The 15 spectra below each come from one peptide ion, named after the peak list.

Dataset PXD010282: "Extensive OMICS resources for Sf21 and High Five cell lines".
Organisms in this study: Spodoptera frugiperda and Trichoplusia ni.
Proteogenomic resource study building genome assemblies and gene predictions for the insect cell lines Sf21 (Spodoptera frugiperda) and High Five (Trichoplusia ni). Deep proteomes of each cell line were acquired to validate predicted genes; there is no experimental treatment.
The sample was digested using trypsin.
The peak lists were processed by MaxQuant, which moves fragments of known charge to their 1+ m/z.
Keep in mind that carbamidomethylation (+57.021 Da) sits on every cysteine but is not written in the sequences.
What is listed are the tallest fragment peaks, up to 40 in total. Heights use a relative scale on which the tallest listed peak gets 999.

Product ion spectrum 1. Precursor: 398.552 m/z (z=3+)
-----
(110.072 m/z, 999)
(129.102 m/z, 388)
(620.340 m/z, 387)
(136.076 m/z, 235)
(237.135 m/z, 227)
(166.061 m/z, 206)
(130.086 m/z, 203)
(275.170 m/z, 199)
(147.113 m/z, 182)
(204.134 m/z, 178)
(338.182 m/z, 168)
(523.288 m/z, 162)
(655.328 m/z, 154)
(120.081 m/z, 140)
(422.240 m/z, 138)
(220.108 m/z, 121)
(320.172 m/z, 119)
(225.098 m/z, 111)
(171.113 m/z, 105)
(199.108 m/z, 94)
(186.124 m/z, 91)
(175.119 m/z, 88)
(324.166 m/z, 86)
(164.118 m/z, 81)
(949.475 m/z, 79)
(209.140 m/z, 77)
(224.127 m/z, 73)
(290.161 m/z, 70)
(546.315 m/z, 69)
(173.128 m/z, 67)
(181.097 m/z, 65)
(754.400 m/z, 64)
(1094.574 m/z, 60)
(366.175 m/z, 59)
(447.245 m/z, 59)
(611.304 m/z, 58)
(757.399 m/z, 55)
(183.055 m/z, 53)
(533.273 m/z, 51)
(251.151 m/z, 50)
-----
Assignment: VHSLHPTFAGK
How sure: high
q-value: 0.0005; Order taken from the database: none
Interpreted peaks: y1 at 147.11, y2 at 204.13, y3 at 275.17, y4 at 422.24, y5 at 523.29, y6 at 620.34, y7 at 757.40, y10 at 1094.57, b2 at 237.14, b3 at 324.17, y1-H2O at 129.10, y1-NH3 at 130.09, y2-H2O at 186.12, b7-H2O at 754.40, a2 at 209.14, PT-CO internal at 171.11, PT-H2O internal at 181.10, PT internal at 199.11, HS internal at 225.10, LH internal at 251.15, HSL-H2O internal at 320.17, HSL internal at 338.18, imm H at 110.07, imm F at 120.08

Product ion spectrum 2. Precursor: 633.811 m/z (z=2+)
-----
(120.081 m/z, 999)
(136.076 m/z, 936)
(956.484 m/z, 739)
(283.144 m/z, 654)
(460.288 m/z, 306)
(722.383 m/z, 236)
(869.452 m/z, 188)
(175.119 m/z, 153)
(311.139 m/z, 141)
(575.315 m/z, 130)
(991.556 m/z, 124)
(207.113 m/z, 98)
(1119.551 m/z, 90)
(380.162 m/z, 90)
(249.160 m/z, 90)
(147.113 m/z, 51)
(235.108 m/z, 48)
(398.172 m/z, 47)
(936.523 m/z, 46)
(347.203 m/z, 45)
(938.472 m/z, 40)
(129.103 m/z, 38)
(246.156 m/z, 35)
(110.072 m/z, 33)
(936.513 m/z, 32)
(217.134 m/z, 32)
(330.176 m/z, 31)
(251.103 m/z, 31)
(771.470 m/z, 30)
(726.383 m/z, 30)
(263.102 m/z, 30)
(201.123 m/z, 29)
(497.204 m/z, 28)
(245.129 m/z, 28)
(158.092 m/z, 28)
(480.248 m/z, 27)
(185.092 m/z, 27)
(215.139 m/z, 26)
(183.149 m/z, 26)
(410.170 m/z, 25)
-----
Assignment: FYSFFDLTAR
How sure: high
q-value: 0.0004; Order taken from the database: none
Interpreted peaks: y1 at 175.12, y2 at 246.16, y3 at 347.20, y4 at 460.29, y5 at 575.32, y6 at 722.38, y7 at 869.45, y8 at 956.48, y9 at 1119.55, b2 at 311.14, b3 at 398.17, y1-NH3 at 158.09, y3-NH3 at 330.18, y8-H2O at 938.47, b3-H2O at 380.16, a2 at 283.14, SF-CO internal at 207.11, LT internal at 215.14, SF internal at 235.11, YS internal at 251.10, FD internal at 263.10, FFD internal at 410.17, SFFD internal at 497.20, imm F at 120.08, imm Y at 136.08

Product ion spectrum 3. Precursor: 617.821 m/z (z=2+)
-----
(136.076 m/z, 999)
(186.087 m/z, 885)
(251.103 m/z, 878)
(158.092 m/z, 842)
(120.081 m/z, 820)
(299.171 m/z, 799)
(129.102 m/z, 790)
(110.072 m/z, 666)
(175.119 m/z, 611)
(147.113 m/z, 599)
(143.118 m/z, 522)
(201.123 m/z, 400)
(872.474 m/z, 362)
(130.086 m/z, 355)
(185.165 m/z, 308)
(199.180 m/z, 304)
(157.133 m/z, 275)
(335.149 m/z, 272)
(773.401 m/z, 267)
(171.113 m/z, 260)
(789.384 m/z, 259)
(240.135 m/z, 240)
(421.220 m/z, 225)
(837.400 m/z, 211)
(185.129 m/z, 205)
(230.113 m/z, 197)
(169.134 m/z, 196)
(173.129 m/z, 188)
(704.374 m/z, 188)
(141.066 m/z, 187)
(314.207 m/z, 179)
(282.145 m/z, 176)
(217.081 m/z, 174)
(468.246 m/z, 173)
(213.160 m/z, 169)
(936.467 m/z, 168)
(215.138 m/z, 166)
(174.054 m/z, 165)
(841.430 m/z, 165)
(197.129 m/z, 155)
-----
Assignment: NAIVDIDVTM[Oxidation]K
How sure: fairly high
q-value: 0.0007; Order taken from the database: N1-A2, D5-M10
Interpreted peaks: y1 at 147.11, y7 at 837.40, y8 at 936.47, b2 at 186.09, b3 at 299.17, y1-H2O at 129.10, y1-NH3 at 130.09, y7-CH4SO at 773.40, y8-CH4SO at 872.47, b3-NH3 at 282.15, a2 at 158.09

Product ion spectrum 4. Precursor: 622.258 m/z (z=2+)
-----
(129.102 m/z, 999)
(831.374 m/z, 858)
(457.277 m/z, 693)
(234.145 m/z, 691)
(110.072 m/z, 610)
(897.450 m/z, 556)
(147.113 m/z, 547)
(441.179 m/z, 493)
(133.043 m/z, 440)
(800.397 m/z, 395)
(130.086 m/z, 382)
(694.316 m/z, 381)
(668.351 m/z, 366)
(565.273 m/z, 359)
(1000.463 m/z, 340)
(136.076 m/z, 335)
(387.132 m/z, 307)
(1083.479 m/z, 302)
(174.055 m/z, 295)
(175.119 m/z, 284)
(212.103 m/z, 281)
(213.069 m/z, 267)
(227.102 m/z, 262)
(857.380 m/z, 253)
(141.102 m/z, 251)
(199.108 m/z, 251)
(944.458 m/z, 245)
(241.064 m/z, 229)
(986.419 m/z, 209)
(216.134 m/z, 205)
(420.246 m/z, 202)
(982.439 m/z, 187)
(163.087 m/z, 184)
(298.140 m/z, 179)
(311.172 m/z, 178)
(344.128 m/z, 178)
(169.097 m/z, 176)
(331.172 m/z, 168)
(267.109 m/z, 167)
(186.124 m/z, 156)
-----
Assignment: CPECNYSVSK
How sure: high
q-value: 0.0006; Order taken from the database: C4-Y6, S7-V8
Interpreted peaks: y1 at 147.11, y2 at 234.15, y4 at 420.25, y7 at 857.38, y8 at 986.42, y9 at 1083.48, b3 at 387.13, y1-H2O at 129.10, y1-NH3 at 130.09, y2-H2O at 216.13, a1 at 133.04, imm Y at 136.08

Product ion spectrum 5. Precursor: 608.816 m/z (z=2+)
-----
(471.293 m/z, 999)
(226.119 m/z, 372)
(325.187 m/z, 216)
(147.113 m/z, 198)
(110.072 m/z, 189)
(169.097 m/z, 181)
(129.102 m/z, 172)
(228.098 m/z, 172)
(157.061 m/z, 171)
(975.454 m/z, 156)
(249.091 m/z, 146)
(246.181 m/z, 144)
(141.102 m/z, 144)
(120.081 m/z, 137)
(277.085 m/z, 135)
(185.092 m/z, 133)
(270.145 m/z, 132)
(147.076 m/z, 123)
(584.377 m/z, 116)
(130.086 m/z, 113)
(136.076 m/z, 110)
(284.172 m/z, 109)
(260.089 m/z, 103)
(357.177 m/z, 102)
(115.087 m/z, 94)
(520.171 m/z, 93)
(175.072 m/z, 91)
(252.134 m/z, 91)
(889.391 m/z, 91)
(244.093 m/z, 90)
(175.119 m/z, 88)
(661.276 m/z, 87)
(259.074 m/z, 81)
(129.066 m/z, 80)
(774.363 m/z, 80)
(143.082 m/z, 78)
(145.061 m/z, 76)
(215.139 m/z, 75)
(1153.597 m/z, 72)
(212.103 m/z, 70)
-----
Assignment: M[Oxidation]ENELIPQVK
How sure: high
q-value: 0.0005; Order taken from the database: M1-E2, N3-E4, P7-Q8
Interpreted peaks: y1 at 147.11, y2 at 246.18, y4 at 471.29, y5 at 584.38, b2 at 277.09, b4 at 520.17, y1-H2O at 129.10, y1-NH3 at 130.09, b2-H2O at 259.07, a2 at 249.09, PQV internal at 325.19, NEL internal at 357.18

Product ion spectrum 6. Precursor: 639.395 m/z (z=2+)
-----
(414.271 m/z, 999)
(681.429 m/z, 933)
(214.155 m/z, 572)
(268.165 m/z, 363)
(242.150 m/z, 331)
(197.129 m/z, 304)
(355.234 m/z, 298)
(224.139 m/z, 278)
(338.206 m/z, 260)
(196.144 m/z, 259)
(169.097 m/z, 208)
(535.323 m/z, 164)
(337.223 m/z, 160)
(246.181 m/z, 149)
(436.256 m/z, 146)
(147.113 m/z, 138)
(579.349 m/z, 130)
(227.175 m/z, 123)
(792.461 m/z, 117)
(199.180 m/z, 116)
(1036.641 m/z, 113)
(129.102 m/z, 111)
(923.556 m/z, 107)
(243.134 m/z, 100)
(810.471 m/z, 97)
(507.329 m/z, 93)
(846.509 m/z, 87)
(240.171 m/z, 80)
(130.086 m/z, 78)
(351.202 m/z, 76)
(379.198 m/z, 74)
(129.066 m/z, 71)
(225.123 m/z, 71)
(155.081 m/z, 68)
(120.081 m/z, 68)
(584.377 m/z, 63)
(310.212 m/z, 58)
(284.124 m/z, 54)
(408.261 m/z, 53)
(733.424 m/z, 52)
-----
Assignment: QLLLEPGLPAVK
How sure: high
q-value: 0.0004; Order taken from the database: Q1-L2, G7-L8, P9-A10
Interpreted peaks: y1 at 147.11, y2 at 246.18, y4 at 414.27, y6 at 584.38, y7 at 681.43, y8 at 810.47, y9 at 923.56, y10 at 1036.64, b2 at 242.15, b3 at 355.23, y1-H2O at 129.10, y1-NH3 at 130.09, y8-H2O at 792.46, b2-H2O at 224.14, b2-NH3 at 225.12, b3-H2O at 337.22, b3-NH3 at 338.21, b5-H2O at 579.35, b7-H2O at 733.42, b8-H2O at 846.51, a2 at 214.16, PG internal at 155.08, PA internal at 169.10, LL-CO internal at 199.18, LL internal at 227.18, LE internal at 243.13, PGL internal at 268.17, EPG internal at 284.12, PGLPA internal at 436.26, PGLPAV internal at 535.32

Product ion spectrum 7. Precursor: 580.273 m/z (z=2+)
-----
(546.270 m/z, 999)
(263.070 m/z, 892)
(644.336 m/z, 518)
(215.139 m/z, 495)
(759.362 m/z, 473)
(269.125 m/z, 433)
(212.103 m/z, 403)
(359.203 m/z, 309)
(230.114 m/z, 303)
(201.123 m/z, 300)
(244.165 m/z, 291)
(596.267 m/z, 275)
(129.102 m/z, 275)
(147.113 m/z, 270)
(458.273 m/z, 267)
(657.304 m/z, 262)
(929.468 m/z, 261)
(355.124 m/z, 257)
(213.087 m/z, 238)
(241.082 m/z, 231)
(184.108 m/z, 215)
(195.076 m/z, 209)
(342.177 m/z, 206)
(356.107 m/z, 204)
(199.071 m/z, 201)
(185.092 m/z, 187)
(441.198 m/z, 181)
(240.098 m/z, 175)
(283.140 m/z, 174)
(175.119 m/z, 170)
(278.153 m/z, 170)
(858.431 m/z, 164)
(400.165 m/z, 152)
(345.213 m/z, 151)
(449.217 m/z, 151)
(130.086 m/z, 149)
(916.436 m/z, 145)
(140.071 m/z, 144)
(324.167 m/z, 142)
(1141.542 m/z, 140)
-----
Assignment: QEDIQPGNMK
How sure: fairly high
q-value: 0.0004; Order taken from the database: Q1-Q5, G7-N8
Interpreted peaks: y1 at 147.11, y2 at 278.15, y4 at 449.22, y5 at 546.27, y1-H2O at 129.10, y1-NH3 at 130.09, y6-NH3 at 657.30, b2-H2O at 240.10, b2-NH3 at 241.08, b3-H2O at 355.12, b3-NH3 at 356.11, b5-H2O at 596.27, a2 at 230.11, PGN internal at 269.13, QPG internal at 283.14, PGNM internal at 400.17

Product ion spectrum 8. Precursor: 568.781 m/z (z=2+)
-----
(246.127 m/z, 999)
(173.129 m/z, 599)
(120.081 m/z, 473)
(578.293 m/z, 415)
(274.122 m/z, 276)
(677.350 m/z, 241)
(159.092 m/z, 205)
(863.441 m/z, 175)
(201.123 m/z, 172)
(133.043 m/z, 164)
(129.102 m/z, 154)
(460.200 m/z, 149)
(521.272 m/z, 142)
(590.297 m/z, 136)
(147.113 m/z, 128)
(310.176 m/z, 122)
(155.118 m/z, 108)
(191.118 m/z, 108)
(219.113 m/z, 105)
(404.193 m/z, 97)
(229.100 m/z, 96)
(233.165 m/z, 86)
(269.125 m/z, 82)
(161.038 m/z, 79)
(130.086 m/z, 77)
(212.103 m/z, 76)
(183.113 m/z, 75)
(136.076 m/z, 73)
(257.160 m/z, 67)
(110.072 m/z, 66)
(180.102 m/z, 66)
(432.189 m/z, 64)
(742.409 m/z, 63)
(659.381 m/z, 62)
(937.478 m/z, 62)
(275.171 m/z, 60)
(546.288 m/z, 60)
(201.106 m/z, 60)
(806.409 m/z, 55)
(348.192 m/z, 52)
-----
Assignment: CLWVGPNYK
How sure: high
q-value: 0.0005; Order taken from the database: C1-L2, P6-N7
Interpreted peaks: y1 at 147.11, y2 at 310.18, y4 at 521.27, y5 at 578.29, y7 at 863.44, b2 at 274.12, b3 at 460.20, y1-H2O at 129.10, y1-NH3 at 130.09, a1 at 133.04, a2 at 246.13, PN internal at 212.10, GPN internal at 269.13, GPNY internal at 432.19, imm Y at 136.08, imm W at 159.09

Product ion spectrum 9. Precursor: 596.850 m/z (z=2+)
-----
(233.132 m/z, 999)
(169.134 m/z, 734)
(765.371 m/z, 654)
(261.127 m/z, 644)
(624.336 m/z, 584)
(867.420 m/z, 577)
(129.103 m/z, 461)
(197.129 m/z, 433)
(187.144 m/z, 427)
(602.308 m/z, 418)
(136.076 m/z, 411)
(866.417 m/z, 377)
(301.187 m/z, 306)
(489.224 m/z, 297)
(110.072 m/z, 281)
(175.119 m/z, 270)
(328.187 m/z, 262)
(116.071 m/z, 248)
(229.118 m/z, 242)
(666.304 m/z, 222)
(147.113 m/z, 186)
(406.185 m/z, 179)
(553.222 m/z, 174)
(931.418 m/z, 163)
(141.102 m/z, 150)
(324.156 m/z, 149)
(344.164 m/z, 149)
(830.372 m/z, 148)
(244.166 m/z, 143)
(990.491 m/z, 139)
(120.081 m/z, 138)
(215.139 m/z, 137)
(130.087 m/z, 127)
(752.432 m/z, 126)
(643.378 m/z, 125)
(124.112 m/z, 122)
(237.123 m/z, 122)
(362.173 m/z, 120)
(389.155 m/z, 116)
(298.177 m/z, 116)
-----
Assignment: IDVLKPPEPGK
How sure: high
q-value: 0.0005; Order taken from the database: I1-D2, P6-E8, P9-G10
Interpreted peaks: y1 at 147.11, y3 at 301.19, y6 at 624.34, y7 at 752.43, b2 at 229.12, b3 at 328.19, y1-H2O at 129.10, y1-NH3 at 130.09

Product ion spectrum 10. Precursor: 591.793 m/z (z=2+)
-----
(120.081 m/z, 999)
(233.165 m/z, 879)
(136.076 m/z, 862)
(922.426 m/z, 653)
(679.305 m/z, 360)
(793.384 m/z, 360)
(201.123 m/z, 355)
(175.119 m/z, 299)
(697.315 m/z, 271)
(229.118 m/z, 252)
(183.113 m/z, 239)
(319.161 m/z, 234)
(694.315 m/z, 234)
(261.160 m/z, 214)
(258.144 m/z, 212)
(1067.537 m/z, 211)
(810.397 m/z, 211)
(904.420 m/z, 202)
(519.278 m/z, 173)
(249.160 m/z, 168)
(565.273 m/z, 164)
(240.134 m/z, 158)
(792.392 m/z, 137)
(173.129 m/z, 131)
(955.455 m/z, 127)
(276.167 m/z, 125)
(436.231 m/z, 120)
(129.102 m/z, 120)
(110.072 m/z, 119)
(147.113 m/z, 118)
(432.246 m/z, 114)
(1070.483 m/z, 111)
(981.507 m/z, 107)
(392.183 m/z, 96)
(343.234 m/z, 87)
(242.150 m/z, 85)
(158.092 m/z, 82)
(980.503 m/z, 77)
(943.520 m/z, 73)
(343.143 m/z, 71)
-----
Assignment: FIEVEENFR
How sure: high
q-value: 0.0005; Order taken from the database: F1-I2, N7-F8
Interpreted peaks: y1 at 175.12, y3 at 436.23, y4 at 565.27, y5 at 694.32, y6 at 793.38, y7 at 922.43, b2 at 261.16, y1-NH3 at 158.09, y7-H2O at 904.42, a2 at 233.17, EV-CO internal at 201.12, EV internal at 229.12, imm F at 120.08

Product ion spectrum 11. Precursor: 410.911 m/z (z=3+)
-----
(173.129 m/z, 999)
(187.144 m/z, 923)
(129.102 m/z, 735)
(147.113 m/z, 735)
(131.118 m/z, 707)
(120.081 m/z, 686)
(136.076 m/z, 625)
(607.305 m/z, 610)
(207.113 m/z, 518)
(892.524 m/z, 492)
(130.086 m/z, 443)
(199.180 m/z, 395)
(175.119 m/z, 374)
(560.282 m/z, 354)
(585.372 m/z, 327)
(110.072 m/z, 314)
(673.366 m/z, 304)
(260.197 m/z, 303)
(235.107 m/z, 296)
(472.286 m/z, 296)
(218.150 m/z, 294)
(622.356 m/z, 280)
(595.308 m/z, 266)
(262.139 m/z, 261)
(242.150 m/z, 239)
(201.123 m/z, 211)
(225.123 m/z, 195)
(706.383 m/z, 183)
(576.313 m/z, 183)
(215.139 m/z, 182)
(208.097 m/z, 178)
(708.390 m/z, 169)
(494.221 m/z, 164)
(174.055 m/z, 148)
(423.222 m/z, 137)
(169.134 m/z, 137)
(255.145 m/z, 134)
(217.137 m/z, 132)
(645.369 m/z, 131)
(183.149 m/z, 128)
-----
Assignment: LQPPLDHLVAK
How sure: fairly high
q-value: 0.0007; Order taken from the database: L1-Q2, P4-V9
Interpreted peaks: y1 at 147.11, y2 at 218.15, y8 at 892.52, b2 at 242.15, y1-H2O at 129.10, y1-NH3 at 130.09, y2-NH3 at 201.12, b2-NH3 at 225.12, PPLD internal at 423.22, PPLDH internal at 560.28, PLDHL internal at 576.31, PPLDHL internal at 673.37, imm H at 110.07

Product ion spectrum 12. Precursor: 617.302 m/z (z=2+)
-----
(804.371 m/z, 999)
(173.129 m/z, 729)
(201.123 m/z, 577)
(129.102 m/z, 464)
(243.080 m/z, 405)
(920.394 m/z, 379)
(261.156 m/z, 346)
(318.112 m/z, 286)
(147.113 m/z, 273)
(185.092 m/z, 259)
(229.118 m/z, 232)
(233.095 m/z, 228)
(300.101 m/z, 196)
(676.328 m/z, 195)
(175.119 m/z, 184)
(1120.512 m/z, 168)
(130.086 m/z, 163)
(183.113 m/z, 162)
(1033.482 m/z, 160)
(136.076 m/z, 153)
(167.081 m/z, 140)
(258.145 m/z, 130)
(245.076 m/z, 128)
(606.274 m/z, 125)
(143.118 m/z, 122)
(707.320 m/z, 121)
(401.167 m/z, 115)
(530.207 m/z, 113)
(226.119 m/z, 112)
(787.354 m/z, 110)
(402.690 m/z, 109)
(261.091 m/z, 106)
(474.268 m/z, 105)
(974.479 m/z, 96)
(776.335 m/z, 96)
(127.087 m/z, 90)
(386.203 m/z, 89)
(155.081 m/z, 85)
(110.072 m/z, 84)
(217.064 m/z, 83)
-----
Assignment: LSLDESDNVNK
How sure: high
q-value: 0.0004; Order taken from the database: D4-E5, S6-D7, N8-V9
Interpreted peaks: y1 at 147.11, y2 at 261.16, y4 at 474.27, y6 at 676.33, y8 at 920.39, y9 at 1033.48, y10 at 1120.51, b2 at 201.12, y1-H2O at 129.10, y1-NH3 at 130.09, y7-H2O at 787.35, b2-H2O at 183.11, a2 at 173.13

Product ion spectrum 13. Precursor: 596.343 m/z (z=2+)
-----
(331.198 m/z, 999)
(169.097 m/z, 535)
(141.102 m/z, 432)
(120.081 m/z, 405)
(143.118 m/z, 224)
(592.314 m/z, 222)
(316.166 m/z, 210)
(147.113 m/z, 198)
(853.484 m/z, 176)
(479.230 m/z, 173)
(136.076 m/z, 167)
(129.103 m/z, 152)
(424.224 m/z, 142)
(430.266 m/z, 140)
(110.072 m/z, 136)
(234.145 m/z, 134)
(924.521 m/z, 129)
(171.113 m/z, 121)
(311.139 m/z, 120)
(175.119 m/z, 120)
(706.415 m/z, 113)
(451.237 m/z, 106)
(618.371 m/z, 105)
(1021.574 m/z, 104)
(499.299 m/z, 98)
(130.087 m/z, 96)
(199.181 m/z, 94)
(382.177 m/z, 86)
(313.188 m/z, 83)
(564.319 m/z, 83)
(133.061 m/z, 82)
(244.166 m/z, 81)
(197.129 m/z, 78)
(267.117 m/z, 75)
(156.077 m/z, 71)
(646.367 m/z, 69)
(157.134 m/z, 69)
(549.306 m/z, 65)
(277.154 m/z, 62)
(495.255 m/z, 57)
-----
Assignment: VAPAFYLVPSK
How sure: high
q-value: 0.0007; Order taken from the database: V1-A2, Y6-L7
Interpreted peaks: y1 at 147.11, y2 at 234.15, y3 at 331.20, y4 at 430.27, y6 at 706.42, y7 at 853.48, y8 at 924.52, y9 at 1021.57, b2 at 171.11, y1-H2O at 129.10, y1-NH3 at 130.09, y3-H2O at 313.19, a2 at 143.12, AP-CO internal at 141.10, AP internal at 169.10, VP internal at 197.13, YL internal at 277.15, FY internal at 311.14, PAF internal at 316.17, AFY internal at 382.18, FYL internal at 424.22, PAFY internal at 479.23, PAFYL internal at 592.31, imm F at 120.08, imm Y at 136.08

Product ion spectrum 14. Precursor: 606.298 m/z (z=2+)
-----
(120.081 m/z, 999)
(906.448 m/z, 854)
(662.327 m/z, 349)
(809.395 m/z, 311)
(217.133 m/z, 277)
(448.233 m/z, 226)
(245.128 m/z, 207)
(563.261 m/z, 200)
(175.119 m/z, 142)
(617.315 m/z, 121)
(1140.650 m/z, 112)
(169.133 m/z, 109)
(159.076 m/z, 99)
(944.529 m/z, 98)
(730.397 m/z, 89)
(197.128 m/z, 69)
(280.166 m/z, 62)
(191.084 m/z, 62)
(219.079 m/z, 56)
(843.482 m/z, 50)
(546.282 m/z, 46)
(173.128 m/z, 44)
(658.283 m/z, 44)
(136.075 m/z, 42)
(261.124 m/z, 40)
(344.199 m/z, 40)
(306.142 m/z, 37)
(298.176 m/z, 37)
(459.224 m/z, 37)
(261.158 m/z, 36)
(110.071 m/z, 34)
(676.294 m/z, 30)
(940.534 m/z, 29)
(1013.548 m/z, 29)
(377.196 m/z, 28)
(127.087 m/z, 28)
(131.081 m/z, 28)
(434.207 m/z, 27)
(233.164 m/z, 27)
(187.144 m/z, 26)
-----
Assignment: TGFPFVDAAMR
How sure: high
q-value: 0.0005; Order taken from the database: T1-G2, A9-M10
Interpreted peaks: y1 at 175.12, y3 at 377.20, y4 at 448.23, y5 at 563.26, y6 at 662.33, y7 at 809.40, b2 at 159.08, b3 at 306.14, a2 at 131.08, FP-CO internal at 217.13, FP internal at 245.13, PFV internal at 344.20, PFVD internal at 459.22, imm F at 120.08

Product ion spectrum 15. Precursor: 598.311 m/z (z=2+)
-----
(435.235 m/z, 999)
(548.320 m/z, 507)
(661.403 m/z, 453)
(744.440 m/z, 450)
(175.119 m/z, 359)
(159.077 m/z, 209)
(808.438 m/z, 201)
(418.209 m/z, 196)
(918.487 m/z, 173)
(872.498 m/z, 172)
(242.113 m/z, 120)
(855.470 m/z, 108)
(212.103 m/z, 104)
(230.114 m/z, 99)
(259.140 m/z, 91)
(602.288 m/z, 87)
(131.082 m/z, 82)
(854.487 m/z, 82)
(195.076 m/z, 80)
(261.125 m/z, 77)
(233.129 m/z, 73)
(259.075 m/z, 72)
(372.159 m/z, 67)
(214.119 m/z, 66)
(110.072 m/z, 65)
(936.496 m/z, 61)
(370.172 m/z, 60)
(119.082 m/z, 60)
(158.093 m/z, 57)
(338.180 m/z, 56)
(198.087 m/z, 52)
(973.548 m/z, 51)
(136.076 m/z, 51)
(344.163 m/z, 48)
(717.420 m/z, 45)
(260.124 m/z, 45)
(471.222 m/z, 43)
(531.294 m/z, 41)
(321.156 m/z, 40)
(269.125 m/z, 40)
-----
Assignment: TGTQM[Oxidation]ILPYR
How sure: high
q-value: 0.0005; Order taken from the database: T1-G2
Interpreted peaks: y1 at 175.12, y2 at 338.18, y3 at 435.24, y4 at 548.32, y5 at 661.40, y6 at 808.44, y7 at 936.50, b2 at 159.08, b3 at 260.12, y1-NH3 at 158.09, y2-NH3 at 321.16, y3-NH3 at 418.21, y4-NH3 at 531.29, y6-CH4SO at 744.44, y7-CH4SO at 872.50, y8-CH4SO at 973.55, b3-H2O at 242.11, b4-H2O at 370.17, b5-CH4SO at 471.22, a2 at 131.08, TQ-H2O internal at 212.10, TQ internal at 230.11, M[Oxidation]I internal at 261.13, imm Y at 136.08